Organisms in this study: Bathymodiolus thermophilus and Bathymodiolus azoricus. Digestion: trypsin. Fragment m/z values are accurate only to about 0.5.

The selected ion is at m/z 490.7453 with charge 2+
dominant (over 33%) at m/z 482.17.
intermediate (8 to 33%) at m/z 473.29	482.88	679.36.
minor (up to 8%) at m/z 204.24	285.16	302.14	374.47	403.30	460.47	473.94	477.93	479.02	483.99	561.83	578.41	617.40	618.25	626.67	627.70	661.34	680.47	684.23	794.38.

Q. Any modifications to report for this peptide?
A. No modifications to list.

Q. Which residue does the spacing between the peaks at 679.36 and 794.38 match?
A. The spacing of 115.02 matches aspartate (D), whose residue mass is 115.03.

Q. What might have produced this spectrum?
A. WDTGFGLGK, probability 99%

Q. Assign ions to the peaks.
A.
  204.24 y2
  578.41 y6
  679.36 y7
  794.38 y8
  302.14 b2
  460.47 b4
  285.16 b2-NH3
  482.17 precursor-H2O^2+
  680.47 y7 13C

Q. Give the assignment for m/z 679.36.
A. m/z 679.36, ion y7, the last 7 residues (TGFGLGK), charge 1+.

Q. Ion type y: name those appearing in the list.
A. y2, y6, y7 and y8.

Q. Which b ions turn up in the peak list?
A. b2 and b4.

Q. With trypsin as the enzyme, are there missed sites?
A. It has none.